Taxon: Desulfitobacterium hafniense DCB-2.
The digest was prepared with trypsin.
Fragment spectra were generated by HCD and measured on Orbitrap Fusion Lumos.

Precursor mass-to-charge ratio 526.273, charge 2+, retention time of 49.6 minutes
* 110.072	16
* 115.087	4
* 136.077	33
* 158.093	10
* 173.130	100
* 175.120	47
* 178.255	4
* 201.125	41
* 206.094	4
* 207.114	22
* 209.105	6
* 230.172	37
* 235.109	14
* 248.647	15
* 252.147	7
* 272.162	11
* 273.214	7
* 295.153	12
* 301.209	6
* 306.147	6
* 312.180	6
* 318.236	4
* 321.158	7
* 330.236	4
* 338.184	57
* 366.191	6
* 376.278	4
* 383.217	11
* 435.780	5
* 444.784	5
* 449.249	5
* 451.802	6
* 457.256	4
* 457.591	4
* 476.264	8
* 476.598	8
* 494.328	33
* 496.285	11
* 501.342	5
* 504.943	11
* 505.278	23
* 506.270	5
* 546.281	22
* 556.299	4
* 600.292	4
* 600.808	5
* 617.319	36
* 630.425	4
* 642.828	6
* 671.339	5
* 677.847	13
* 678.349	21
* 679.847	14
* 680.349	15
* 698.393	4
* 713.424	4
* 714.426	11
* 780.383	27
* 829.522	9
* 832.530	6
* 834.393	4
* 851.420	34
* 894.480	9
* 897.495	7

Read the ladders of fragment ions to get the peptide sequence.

Neutral precursor mass: 1050.531 Da, from m/z 526.273 at charge 2+.

Here is the y series, read from the C-terminus and starting from water plus a proton (19.018):
y1 175.120: +156.102 = R
y2 312.180: +137.060 = H
y3 383.217: +71.037 = A
y4 546.281: +163.064 = Y
y5 617.319: +71.038 = A
y6 780.383: +163.064 = Y
y7 851.420: +71.037 = A
Remaining mass between the last y ion and MH+: 200.12 = a gap consistent with L/I + S, or T + V

From a start of one proton (1.007), the b ions read from the N-terminal end:
b2 201.125: +200.118 = a gap consistent with L/I + S, or T + V
b3 272.162: +71.037 = A

The steps fix (200.118 Da)AYAYAHR, where a mass stands for residues that they leave open.

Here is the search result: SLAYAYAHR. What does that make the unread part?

200.118 Da is SL, whose residues add up to 200.116.
Its calculated mass is 1050.525 Da, and the precursor gives 1050.531.

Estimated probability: 99%
Fragment assignments: y1 at 175.12, y2 at 312.18, y3 at 383.22, y4 at 546.28, y5 at 617.32, y6 at 780.38, y7 at 851.42, b2 at 201.13, b3 at 272.16, y1-NH3 at 158.09, y2-NH3 at 295.15, y3-NH3 at 366.19, y5-NH3 at 600.29, y7-NH3 at 834.39, a2 at 173.13, int. AY-CO at 207.11, int. AH at 209.11, int. AY at 235.11, int. AYA at 306.15, imm(H) at 110.07, imm(Y) at 136.08